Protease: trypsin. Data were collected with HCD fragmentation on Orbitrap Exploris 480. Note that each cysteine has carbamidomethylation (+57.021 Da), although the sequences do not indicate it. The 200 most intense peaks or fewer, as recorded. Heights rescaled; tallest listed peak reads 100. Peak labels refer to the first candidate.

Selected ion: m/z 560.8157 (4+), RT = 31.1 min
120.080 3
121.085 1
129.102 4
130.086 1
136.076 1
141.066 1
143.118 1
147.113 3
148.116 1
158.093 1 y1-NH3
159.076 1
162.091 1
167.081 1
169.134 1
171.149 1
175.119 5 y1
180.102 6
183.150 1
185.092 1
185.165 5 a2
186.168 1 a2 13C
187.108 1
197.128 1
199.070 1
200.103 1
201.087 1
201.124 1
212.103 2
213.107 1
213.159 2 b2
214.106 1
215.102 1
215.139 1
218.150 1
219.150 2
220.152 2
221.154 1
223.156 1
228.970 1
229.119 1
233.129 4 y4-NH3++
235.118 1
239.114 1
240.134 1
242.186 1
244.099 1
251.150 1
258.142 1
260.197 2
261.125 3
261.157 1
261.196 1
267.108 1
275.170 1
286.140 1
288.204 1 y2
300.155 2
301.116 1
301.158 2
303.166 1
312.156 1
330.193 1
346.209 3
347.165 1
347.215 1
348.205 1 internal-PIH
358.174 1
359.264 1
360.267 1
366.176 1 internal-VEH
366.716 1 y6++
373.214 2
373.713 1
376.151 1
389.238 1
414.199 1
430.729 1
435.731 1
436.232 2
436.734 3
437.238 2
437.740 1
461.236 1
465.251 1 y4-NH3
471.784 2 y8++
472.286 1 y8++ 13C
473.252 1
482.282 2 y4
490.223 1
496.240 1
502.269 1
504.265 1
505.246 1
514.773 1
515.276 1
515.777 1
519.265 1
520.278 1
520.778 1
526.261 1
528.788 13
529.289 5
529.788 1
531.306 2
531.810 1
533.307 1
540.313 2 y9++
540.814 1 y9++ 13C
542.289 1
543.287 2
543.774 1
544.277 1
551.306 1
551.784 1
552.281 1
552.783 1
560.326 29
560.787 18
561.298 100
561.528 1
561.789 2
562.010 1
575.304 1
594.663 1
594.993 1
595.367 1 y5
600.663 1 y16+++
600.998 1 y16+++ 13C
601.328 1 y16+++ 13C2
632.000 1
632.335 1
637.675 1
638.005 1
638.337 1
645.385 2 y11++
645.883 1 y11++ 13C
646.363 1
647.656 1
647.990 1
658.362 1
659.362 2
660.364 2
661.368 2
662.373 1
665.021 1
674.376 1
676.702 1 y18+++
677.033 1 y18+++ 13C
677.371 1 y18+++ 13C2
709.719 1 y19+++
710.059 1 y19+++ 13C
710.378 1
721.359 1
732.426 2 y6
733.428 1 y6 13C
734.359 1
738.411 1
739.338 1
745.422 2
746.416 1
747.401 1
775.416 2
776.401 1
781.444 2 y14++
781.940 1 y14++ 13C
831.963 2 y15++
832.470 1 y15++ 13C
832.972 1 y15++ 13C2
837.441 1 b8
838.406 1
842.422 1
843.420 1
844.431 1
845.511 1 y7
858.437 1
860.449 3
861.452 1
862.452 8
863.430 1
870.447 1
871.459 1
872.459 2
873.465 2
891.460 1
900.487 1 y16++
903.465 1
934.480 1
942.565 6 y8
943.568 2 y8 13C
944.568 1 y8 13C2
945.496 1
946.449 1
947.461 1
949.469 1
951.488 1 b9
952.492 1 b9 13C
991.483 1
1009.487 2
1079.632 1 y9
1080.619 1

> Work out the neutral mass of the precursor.
The m/z less the proton mass (1.00728), all multiplied by 4, is 2239.234 Da.

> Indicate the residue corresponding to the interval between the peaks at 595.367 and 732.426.
Between the peaks lies a gap of 137.059, matching histidine (H), for which the residue mass is 137.059.

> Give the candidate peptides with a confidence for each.
1. IVVEHTSANPIHPLHIGHLR [0.99]
Probably mixed in: IM(ox)STVADELK/2 at m/z 561.79, with 147.113 y1, 260.197 y2, 261.125 b2, 389.238 y3, 504.265 y4, 575.304 y5, 674.376 y6, 775.416 y7, 862.452 y8, 1009.487 y9